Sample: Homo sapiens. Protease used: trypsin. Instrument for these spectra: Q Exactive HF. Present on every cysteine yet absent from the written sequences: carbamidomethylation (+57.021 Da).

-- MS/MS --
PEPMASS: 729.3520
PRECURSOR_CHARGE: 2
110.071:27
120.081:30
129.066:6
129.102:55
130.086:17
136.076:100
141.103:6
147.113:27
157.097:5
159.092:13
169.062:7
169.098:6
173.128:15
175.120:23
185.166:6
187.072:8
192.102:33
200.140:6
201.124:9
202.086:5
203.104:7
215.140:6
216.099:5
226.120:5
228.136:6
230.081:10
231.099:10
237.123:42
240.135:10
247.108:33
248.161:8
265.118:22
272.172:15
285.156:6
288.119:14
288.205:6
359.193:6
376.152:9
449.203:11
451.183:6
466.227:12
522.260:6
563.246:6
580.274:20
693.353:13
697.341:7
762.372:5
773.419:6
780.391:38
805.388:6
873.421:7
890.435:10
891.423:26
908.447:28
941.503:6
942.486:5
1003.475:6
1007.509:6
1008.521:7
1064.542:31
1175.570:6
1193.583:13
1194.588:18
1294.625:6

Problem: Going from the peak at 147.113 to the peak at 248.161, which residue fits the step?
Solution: Here the gap is 101.048, a match for threonine (T) with its residue mass of 101.048.

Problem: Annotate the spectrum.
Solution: y1-H2O (129.102), y1-NH3 (130.086), immonium Y (136.076), y1 (147.113), internal-GV (157.097), immonium W (159.092), internal-EG-H2O (169.062), internal-SL-CO (173.128), internal-EG (187.072), internal-VQ-CO (200.140), internal-SL (201.124), internal-TE-CO (203.104), internal-QS (216.099), internal-VQ (228.136), internal-TE (231.099), a2 (237.123), b2-H2O (247.108), y2 (248.161), b2 (265.118), internal-GVQ (285.156), internal-TEG (288.119), b3-H2O (376.152), y3-NH3 (449.203), b4 (451.183), y3 (466.227), y4-NH3 (563.246), y4 (580.274), y5 (693.353), y6-H2O (762.372), y6 (780.391), y7-H2O (890.435), y7-NH3 (891.423), y7 (908.447), y8 (1007.509), y8 13C (1008.521), y9 (1064.542), y10-H2O (1175.570), y10 (1193.583), y10 13C (1194.588), y11 (1294.625)

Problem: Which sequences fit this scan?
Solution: YTEGVQSLNW[Dioxidation]TK [probable, 90%]

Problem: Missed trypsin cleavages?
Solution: None were missed.

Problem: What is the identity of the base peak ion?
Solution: m/z 136.076 is identified as immonium Y, representing the immonium ion of tyrosine.

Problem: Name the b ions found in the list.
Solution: b2 and b4.

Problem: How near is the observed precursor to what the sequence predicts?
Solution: The theoretical m/z is 729.3490, which gives an error of +4.1 ppm.